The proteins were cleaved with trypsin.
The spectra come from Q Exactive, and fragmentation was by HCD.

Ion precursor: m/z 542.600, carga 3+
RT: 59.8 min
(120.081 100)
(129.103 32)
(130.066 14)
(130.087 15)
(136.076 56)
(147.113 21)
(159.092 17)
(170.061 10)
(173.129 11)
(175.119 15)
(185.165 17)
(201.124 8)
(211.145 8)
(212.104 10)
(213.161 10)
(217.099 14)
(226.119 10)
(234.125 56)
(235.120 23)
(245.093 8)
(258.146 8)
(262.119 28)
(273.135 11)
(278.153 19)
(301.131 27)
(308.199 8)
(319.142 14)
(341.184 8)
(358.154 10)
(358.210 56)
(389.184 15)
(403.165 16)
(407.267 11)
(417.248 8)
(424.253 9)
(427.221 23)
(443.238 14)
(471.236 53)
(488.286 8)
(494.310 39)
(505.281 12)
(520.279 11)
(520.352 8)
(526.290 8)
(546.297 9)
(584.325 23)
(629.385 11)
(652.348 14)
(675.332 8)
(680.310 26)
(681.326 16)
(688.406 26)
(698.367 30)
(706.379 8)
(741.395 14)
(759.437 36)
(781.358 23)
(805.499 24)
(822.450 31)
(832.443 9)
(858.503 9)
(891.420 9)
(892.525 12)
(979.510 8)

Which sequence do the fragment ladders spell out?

The precursor ion at m/z 542.600 carries charge 3+, so its neutral mass is 1624.778 Da.

For the y series, read from the C-terminus and start from water plus a proton (19.018):
y1 147.113: +128.095 = K
y2 278.153: +131.040 = M
y4 520.279: +242.126 = a gap that may be E + L/I, or K + N (this step gives no order)
y5 680.310: +160.031 = C(+57.02)
y6 781.358: +101.048 = T
Mass difference, last y ion to MH+: 844.43 = residues left unassigned

b ions read from the N-terminal end; the starting point is a proton (1.007):
b2 301.131: +300.124 = a gap that may be H + Y, or N + W (this step gives no order)
b3 358.154: +57.023 = G
b4 471.236: +113.082 = L/I
b5 584.325: +113.089 = L/I
b6 698.367: +114.042 = N

From b 698.367, y 781.358 and the neutral mass: 147.07 = F

Partial sequence: [300.124 Da]GLLNFTC[Carbamidomethyl][242.126 Da]MK. I and L are not distinguished.

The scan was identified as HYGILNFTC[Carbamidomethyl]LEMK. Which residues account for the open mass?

The gap of 300.124 is HY, calculated 300.122.
The gap of 242.126 is LE, calculated 242.127.
Calculated mass 1624.774 Da; observed 1624.778 Da.

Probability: 99%
Peak identities: 120.081 immonium F | 129.103 y1-H2O+ | 130.087 y1-NH3+ | 136.076 immonium Y | 147.113 y1+ | 273.135 a2+ | 278.153 y2+ | 301.131 b2+ | 358.154 b3+ | 389.184 y3-H2O+ | 403.165 int(C[Carbamidomethyl]LE) | 443.238 a4+ | 471.236 b4+ | 488.286 int(ILNF) | 520.279 y4+ | 584.325 b5+ | 680.310 y5+ | 681.326 b6-NH3+ | 698.367 b6+ | 781.358 y6+
Probably mixed in: NFGLFFPNK, charge 2, m/z 542.28; its peaks: 262.119 b2+ | 319.142 b3+ | 358.210 y3+ | 505.281 y4+ | 652.348 y5+ | 822.450 y7+